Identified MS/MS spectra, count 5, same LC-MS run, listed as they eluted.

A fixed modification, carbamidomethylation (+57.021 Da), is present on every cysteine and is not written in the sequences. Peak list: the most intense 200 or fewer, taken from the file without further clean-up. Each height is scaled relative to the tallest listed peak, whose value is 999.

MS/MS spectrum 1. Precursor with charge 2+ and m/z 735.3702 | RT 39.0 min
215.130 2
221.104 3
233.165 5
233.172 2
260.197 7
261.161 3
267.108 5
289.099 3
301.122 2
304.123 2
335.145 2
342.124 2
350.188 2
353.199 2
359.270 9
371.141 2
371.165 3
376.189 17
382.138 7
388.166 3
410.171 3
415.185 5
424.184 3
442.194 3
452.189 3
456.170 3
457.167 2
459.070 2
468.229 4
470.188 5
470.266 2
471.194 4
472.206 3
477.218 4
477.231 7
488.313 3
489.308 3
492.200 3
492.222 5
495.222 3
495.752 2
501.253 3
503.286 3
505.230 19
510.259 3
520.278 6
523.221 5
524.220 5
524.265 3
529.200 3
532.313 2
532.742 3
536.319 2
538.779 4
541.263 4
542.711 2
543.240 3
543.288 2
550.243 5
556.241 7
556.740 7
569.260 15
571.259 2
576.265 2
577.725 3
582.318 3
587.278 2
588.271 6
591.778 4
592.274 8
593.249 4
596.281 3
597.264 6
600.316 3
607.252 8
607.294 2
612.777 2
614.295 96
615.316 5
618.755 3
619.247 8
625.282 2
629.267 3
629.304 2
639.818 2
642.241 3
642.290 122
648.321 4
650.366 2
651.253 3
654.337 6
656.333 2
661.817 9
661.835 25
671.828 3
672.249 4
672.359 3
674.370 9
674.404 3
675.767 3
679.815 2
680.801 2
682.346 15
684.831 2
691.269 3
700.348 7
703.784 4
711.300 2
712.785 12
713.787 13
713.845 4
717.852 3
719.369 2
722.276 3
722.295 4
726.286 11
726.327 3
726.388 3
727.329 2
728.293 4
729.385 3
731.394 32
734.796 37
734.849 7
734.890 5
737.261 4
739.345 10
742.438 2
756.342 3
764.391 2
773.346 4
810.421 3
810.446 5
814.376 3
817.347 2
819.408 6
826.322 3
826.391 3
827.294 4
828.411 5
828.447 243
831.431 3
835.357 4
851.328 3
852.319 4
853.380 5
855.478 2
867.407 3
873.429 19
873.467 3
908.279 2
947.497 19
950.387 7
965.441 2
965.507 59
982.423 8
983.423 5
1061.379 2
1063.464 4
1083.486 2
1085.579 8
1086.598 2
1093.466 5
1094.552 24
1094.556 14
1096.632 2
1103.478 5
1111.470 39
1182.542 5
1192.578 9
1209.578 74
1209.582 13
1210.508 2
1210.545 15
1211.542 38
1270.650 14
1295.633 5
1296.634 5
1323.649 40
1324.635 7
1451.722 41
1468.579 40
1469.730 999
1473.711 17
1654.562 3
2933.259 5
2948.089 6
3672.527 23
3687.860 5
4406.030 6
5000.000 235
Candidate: FLDEHPGGEEVLK (90%); alternatively FIDEHPGGEEVLK (10%)
Mass alone cannot separate the I and L versions.
Formula: C66H100N16O22 | Calculated mass: 1468.7198 Da
Marked peaks, assuming the first:
233.165  a2
260.197  y2
261.161  b2
359.270  y3
376.189  b3
382.138  int. DEH
415.185  int. GEEV
470.188  int. PGGEE
488.313  y4
495.222  int. LDEH
505.230  b4
538.779  y10-H2O(2+)
556.241  b10(2+)
556.740  b10(2+) 13C
569.260  int. PGGEEV
614.295  a5
642.290  b5
661.835  y12(2+)
674.370  y6
731.394  y7
739.345  b6
828.447  y8
853.380  b8
947.497  y9-H2O
965.507  y9
982.423  b9
983.423  b9 13C
1093.466  b10-H2O
1094.552  y10
1111.470  b10
1182.542  a11
1209.578  y11
1210.545  b11
1469.730  p

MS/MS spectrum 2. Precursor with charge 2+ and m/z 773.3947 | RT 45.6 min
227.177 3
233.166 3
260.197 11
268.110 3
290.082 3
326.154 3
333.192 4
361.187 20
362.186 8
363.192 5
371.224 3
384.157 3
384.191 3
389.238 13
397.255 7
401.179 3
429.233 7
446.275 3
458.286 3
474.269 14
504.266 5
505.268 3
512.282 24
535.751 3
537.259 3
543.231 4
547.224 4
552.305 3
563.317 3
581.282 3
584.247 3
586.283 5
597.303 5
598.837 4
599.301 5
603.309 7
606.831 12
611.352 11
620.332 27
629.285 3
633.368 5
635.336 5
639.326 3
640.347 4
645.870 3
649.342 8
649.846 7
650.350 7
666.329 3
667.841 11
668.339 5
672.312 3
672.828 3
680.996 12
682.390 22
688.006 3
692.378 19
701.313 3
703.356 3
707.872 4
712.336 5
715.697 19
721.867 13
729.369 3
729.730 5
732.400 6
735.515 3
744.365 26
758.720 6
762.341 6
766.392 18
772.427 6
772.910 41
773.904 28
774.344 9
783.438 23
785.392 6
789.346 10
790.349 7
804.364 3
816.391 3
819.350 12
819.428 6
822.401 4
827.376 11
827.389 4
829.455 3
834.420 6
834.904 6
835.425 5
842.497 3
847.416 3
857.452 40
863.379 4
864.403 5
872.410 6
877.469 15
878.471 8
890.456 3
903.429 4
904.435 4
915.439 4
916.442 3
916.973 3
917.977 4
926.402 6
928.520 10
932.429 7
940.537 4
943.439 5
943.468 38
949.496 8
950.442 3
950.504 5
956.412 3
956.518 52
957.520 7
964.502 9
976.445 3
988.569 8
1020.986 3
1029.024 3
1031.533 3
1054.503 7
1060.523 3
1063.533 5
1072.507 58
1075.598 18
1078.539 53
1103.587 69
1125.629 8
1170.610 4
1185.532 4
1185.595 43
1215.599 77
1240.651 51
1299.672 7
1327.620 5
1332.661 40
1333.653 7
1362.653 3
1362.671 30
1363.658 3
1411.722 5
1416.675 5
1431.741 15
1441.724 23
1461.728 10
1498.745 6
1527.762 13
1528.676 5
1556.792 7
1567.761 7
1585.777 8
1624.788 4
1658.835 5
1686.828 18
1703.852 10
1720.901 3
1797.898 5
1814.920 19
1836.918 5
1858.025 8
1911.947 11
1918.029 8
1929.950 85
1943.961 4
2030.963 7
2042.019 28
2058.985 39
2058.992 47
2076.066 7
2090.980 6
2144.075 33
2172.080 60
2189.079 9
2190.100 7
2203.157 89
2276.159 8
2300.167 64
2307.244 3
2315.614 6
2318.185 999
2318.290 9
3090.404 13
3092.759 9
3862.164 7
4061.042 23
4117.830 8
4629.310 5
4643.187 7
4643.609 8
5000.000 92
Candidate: NVFIECTAVDLHK (90%)
Formula: C68H108N18O21S | Calculated mass: 1544.7657 Da
Marked peaks:
333.192  a3
361.187  b3
397.255  y3
446.275  a4
474.269  b4
512.282  y4
586.283  b5-NH3
603.309  b5
611.352  y5
682.390  y6
783.438  y7
943.468  y8
1054.503  y9-H2O
1072.507  y9
1185.595  y10
1332.661  y11
1333.653  y11 13C
1431.741  y12

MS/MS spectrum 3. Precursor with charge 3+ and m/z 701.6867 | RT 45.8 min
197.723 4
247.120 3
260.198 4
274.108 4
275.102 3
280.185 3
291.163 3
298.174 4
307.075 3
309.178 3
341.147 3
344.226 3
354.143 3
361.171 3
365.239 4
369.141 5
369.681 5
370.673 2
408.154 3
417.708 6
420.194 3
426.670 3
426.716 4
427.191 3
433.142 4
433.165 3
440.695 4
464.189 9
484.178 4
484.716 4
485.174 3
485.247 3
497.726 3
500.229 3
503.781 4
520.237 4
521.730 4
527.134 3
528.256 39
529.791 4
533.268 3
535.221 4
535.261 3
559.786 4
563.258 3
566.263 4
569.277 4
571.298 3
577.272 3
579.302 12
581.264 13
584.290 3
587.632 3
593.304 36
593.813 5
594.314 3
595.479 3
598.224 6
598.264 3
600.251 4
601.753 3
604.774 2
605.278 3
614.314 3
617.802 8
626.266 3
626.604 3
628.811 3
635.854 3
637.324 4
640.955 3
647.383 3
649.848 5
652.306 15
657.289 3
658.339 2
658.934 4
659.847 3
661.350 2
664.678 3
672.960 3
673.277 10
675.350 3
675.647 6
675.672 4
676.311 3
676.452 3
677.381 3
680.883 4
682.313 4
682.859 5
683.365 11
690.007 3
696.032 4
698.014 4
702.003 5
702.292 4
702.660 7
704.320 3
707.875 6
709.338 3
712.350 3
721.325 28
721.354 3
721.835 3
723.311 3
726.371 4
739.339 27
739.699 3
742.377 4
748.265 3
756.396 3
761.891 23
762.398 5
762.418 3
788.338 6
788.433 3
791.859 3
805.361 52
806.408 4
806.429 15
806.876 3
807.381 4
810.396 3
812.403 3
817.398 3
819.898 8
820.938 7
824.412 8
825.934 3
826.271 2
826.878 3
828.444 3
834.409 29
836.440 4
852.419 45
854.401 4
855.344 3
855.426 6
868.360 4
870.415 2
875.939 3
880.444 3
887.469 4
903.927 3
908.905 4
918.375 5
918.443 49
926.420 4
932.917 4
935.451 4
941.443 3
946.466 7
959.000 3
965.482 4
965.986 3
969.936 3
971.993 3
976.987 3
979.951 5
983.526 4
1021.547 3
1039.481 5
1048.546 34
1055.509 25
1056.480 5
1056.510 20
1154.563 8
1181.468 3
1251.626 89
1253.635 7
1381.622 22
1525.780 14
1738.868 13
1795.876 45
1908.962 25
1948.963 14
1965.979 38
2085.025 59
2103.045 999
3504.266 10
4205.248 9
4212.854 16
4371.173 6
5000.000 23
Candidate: HGIGTDASIPVHINNICER (99%)
Formula: C88H143N29O29S | Calculated mass: 2102.0327 Da
Marked peaks:
298.174  int. SIP
361.171  b8-H2O(2+)
417.708  b9-H2O(2+)
426.716  b9(2+)
464.189  y3
528.256  y8(2+)
563.258  b6-H2O
569.277  y9-NH3(2+)
577.272  y4
581.264  b6
593.304  b12(2+)
617.802  y10-NH3(2+)
649.848  b13(2+)
652.306  b7
682.859  y11(2+)
721.325  b8-H2O
726.371  y12(2+)
739.339  b8
761.891  y13(2+)
762.398  y13(2+) 13C
788.338  y6-NH3
805.361  y6
810.396  y14-H2O(2+)
834.409  b9-H2O
852.419  b9
918.443  y7
946.466  y17-NH3(2+)
1048.546  b11
1055.509  y8
1056.510  y8 13C
1154.563  y9
1251.626  y10
1738.868  y15
1795.876  y16
1908.962  y17
1948.963  y18-NH3
1965.979  y18
2103.045  p

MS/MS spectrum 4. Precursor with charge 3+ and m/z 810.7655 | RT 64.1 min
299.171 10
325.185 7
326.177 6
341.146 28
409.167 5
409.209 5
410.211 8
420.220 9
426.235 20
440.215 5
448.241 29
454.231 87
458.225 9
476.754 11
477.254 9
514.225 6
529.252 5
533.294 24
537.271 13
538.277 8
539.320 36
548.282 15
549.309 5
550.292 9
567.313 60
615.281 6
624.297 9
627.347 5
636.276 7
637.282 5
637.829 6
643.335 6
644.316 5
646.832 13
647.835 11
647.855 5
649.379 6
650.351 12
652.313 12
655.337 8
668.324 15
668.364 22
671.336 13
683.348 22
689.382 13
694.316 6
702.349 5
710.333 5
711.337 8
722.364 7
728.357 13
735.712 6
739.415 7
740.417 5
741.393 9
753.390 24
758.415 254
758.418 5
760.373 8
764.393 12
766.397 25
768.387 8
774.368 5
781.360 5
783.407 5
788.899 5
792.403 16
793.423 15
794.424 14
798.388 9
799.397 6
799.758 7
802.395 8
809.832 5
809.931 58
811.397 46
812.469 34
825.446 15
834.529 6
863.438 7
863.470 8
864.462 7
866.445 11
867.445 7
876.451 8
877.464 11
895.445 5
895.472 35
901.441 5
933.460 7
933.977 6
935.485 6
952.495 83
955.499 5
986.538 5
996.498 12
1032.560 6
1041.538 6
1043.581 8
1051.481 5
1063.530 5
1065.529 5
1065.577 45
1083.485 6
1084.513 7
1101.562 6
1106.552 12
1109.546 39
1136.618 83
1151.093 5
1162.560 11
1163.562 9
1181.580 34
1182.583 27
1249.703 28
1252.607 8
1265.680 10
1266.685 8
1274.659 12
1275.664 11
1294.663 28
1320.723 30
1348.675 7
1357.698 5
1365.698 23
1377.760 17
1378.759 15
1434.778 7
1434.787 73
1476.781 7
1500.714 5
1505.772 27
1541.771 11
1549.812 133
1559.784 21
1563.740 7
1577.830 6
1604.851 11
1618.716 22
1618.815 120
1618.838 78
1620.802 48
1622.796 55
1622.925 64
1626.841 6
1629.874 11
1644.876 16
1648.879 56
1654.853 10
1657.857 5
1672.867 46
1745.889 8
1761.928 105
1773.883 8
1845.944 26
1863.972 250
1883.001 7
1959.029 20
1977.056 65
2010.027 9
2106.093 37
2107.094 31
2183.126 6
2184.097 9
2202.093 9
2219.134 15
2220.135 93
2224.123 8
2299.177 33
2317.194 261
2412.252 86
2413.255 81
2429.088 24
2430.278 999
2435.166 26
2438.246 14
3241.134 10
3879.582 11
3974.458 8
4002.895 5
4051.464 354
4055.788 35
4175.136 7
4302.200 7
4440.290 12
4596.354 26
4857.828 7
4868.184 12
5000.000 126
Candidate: LPNDKTNVNGGAIALGHPLGASGTR (99%)
Formula: C103H172N34O34 | Calculated mass: 2429.2775 Da
Marked peaks:
299.171  int. GGAI
325.185  b3
326.177  b6-H2O(2+)
420.220  y4
426.235  int. PLGAS
440.215  b4
448.241  y9(2+)
476.754  y10(2+)
477.254  y10(2+) 13C
533.294  y11(2+)
548.282  y6
550.292  b5-H2O
683.348  b14(2+)
689.382  y15(2+)
741.393  y8-NH3
758.415  y8
766.397  y17-NH3(2+)
783.407  b7
864.462  b8-H2O
876.451  b18-H2O(2+)
877.464  y9-H2O
895.472  y9
935.485  y10-NH3
952.495  y10
996.498  b9
1065.577  y11
1101.562  y23-H2O(2+)
1136.618  y12
1181.580  b12
1182.583  b12 13C
1249.703  y13
1266.685  a13
1294.663  b13
1320.723  y14
1348.675  b14-NH3
1365.698  b14
1377.760  y15
1378.759  y15 13C
1434.787  y16
1629.874  y18-H2O
1644.876  a17
1654.853  b17-H2O
1672.867  b17
1761.928  y19
1845.944  y20-NH3
1883.001  b19
2106.093  y22
2107.094  y22 13C
2202.093  y23-H2O
2220.135  y23
2299.177  y24-H2O
2317.194  y24
2430.278  p

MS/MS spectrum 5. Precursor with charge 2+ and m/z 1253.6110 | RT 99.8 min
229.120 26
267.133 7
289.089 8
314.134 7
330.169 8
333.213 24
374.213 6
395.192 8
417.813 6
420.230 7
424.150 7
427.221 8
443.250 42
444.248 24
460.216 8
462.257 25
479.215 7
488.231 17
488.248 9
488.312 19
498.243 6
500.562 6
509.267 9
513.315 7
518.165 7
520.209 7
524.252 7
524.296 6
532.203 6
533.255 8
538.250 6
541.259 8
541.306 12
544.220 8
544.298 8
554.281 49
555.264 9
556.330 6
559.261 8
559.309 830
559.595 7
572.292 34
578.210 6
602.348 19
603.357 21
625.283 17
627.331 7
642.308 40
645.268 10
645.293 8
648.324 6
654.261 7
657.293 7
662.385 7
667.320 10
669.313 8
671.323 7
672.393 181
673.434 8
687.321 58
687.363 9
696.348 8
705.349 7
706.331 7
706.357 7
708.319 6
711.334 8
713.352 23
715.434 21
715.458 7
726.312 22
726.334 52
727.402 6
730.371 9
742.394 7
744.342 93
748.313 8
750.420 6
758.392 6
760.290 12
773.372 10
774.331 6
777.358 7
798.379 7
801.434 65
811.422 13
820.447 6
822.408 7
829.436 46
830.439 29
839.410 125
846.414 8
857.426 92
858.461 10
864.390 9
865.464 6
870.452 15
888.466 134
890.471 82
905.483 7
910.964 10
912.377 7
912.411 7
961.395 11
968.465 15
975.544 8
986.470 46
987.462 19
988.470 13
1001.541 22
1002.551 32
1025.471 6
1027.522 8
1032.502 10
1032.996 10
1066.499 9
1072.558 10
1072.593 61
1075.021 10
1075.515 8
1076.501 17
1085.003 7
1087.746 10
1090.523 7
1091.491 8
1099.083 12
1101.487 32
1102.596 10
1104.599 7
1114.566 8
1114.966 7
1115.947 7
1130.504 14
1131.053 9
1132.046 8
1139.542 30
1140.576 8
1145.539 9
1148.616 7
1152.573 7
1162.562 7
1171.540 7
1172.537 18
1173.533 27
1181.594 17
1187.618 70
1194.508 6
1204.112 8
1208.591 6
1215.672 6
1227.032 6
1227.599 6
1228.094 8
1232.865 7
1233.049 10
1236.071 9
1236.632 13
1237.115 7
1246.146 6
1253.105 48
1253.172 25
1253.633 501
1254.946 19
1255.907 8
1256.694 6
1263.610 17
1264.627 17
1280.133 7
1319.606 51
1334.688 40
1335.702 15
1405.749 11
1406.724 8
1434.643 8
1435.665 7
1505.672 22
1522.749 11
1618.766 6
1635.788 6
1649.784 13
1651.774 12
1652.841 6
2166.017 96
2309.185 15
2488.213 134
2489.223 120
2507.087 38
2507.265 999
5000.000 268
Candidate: DLLTEDGIEDAFDALSEIPESVK (99%)
Formula: C109H172N24O43 | Calculated mass: 2505.2010 Da
Marked peaks:
229.120  b2
330.169  int. LSE
333.213  y3
443.250  b4
444.248  y4-H2O
462.257  y4
541.306  y5-H2O
544.298  a5
554.281  b5-H2O
559.309  y5
572.292  b5
669.313  b6-H2O
672.393  y6
687.321  b6
726.334  b7-H2O
744.342  b7
801.434  y7
829.436  a8
830.439  a8 13C
839.410  b8-H2O
857.426  b8
870.452  y8-H2O
888.466  y8
968.465  b9-H2O
986.470  b9
1001.541  y9
1032.502  y19(2+)
1032.996  y19(2+) 13C
1072.593  y10
1101.487  b10
1131.053  y21-NH3(2+)
1139.542  y21(2+)
1172.537  b11
1187.618  y11
1319.606  b12
1334.688  y12
1335.702  y12 13C
1434.643  b13
1505.672  b14
1618.766  b15
1649.784  y15
Apparently also in the isolation window: TPDIGGTATTTQFIECVLNEIVK/2 at m/z 1254.14, with b3 314.134, b4 427.221, y4 488.312, b6 541.259, y5 602.348, b7 642.308, b8 713.352, y6 715.434, y21 2309.185

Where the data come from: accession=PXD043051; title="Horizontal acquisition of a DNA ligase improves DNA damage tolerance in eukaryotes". This sample is of Adineta vaga origin. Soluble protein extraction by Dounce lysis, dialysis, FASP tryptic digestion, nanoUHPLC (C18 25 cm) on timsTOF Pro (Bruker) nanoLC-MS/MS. Sample conditions: material: whole animal soluble protein extract. Digestion protease: trypsin. Data were collected on timsTOF Pro.